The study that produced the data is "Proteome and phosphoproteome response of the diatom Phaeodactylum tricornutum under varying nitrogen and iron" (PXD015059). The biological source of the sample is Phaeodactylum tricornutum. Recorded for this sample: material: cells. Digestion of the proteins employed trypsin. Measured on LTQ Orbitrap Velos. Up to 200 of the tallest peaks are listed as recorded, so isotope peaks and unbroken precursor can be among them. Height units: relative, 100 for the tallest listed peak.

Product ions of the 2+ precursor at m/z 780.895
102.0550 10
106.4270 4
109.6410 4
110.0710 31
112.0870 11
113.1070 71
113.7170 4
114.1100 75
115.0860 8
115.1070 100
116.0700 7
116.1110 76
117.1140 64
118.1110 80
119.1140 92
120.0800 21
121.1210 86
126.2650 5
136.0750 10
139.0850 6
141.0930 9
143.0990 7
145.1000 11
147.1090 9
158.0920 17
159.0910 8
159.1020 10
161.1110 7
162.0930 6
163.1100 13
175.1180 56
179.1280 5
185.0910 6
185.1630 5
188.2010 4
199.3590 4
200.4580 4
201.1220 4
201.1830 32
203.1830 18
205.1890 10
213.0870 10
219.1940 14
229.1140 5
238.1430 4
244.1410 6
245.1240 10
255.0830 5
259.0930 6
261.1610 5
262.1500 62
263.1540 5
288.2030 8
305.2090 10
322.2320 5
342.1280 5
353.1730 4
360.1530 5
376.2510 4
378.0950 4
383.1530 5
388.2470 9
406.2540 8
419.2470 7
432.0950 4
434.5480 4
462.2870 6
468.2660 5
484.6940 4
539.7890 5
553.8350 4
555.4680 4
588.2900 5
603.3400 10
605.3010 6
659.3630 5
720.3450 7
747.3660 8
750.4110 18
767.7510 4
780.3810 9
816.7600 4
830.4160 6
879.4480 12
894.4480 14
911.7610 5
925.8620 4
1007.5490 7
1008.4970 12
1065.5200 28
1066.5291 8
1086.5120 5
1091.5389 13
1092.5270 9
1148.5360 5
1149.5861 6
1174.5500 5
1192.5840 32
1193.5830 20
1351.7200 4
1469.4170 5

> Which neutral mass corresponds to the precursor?
Multiplying (m/z − 1.00728) by 2 gives a neutral mass of 1559.775 Da.

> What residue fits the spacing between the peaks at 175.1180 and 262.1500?
Spacing 87.0320 -> serine (S), residue mass 87.0320.

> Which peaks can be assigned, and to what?
102.0550: Imm-E
112.0870: Imm-R-17
113.1070: reporter
114.1100: reporter
115.1070: reporter
116.1110: reporter
117.1140: reporter
118.1110: reporter
119.1140: reporter
121.1210: reporter
158.0920: y1-17
175.1180: y1
244.1410: y2-18
245.1240: y2-17
262.1500: y2
263.1540: y2 M+1
305.2090: cleaved tag
406.2540: b1
603.3400: y5
750.4110: y6
879.4480: y7
894.4480: b5-64
1008.4970: y8

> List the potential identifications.
(+304.21)-TM(+15.99)EEFLVESR (prob. 99%)

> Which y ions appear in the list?
y1, y2, y5, y6, y7 and y8.

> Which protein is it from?
Uncharacterized protein (PHATRDRAFT_35262, B7FY09), residues 108 to 117.

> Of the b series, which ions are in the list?
b1.